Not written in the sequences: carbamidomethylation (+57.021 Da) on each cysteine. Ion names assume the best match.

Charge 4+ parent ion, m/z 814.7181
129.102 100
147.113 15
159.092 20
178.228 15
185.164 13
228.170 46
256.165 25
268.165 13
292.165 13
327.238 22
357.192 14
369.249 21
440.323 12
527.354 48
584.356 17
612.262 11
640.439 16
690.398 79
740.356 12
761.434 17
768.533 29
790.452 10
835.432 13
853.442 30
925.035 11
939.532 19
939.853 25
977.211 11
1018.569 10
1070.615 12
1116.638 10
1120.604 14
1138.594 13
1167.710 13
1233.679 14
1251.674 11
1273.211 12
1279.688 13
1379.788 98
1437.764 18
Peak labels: 129.102 [y1-H2O], 147.113 [y1], 159.092 [imm. W], 228.170 [b2], 268.165 [int PVA], 292.165 [int YK], 327.238 [b3], 357.192 [int GIW], 440.323 [b4], 527.354 [y5], 584.356 [y11^2+], 612.262 [int PDGENV], 640.439 [y6], 690.398 [y13^2+], 768.533 [y7], 925.035 [y17^2+], 977.211 [y28^3+], 1070.615 [y19^2+], 1116.638 [b12], 1167.710 [y11], 1379.788 [y13]
Call: VKVLGSGAFGTVYKGIWIPDGENVKIPVAIK
Confidence in the match: strong, 90%
Mods: none
Precursor error: +0.1 ppm
Backbone bonds with an ion: 11 of 30
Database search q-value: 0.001
Precursor neutral mass: 3254.843 Da
Stretches of unproven order: V1-K2, G5-V12, Y13-K14, G15-I18, P19-D20, G21-V24, P27-I30

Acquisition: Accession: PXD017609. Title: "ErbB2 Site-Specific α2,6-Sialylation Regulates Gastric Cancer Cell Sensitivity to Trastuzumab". Species sampled: Homo sapiens. Sample conditions: material: ErbB2 immunoprecipitate, gel band. Proteolytic enzyme: trypsin. Fragment spectra were generated by HCD and measured on Orbitrap Fusion.